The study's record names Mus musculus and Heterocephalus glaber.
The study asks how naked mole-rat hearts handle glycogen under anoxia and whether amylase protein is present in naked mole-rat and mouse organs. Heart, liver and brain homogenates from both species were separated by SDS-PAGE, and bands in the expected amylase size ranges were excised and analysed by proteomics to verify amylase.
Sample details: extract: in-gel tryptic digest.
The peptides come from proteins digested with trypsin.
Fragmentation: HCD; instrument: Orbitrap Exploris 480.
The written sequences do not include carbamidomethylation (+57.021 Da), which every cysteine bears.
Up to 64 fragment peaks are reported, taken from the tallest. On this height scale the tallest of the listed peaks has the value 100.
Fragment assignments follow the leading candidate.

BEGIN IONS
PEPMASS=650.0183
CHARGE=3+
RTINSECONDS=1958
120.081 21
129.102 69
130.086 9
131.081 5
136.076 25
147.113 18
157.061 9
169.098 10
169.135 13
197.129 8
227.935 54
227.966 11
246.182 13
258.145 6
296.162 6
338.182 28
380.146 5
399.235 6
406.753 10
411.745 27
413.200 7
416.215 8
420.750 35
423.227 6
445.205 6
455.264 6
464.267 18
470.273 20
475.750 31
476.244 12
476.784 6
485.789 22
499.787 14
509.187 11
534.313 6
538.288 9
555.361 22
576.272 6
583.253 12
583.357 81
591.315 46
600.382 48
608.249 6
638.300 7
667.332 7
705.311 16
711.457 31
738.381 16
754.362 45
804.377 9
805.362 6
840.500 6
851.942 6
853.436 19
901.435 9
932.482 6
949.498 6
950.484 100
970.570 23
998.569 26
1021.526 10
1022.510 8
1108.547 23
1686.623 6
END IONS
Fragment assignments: y1-18 129.102, y1-17 130.086, immonium Y 136.076, y1 147.113, int(AP) 169.098, int(PV-28) 169.135, int(PV) 197.129, y2 246.182, int(KE) 258.145, int(SEY) 380.146, b3 399.235, b7-18^2+ 411.745, int(KESA) 416.215, b7^2+ 420.750, b8-18^2+ 455.264, b8^2+ 464.267, b4 470.273, y8^2+ 475.750, b9^2+ 499.787, int(SEYQ(+0.98)) 509.187, y4 538.288, a5 555.361, int(PVSEY) 576.272, b5 583.357, y5 667.332, int(PVSEYQ(+0.98)) 705.311, b6 711.457, y6 754.362, b7 840.500, b15^2+ 851.942, y7 853.436, y8-18 932.482, y8 950.484, a9 970.570, b9 998.569, y9 1021.526, y10 1108.547
Peptide candidates:
  RLEALKESAPVSEYQ(+0.98)VK	0.98
Molecular formula: C86H142N22O29 | Theoretical neutral mass: 1947.0313 Da | Error: +0.9 ppm | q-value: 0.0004 | Protein match: Apolipoprotein A-I (Apoa1, G5BQH5) | Organism: Heterocephalus glaber | Measured neutral mass: 1947.033 Da | Residues whose order the peaks leave open: R1-E3, Y14-Q15